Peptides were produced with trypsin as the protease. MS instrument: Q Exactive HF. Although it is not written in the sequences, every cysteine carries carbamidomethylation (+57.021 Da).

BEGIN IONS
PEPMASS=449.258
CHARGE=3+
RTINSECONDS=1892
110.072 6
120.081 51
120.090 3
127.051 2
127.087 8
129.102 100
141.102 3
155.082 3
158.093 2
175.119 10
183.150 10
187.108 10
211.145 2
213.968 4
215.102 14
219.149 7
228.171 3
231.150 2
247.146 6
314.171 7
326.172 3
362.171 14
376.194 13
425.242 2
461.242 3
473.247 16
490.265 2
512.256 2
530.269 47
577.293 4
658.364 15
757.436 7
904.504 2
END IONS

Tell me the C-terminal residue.
Arginine, symbol R.

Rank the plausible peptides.
KVDVFVKGPGSGR
Conf.: 0.99

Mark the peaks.
immonium F (120.08), y6 (530.27), y5 (473.25), y7 (658.36), internal DVF (362.17), internal VD (215.10), y4 (376.19), internal VD-28 (187.11), y1 (175.12), internal GP-28 (127.09), y8 (757.44), internal VF-28 (219.15), internal VDV (314.17), internal VF (247.15), internal GP (155.08), b2 (228.17), internal VDVF (461.24), b3-17 (326.17), b2-17 (211.15), y1-17 (158.09), b4-17 (425.24), y6-18 (512.26), y9 (904.50)

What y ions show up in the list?
y1, y4, y5, y6, y7, y8 and y9.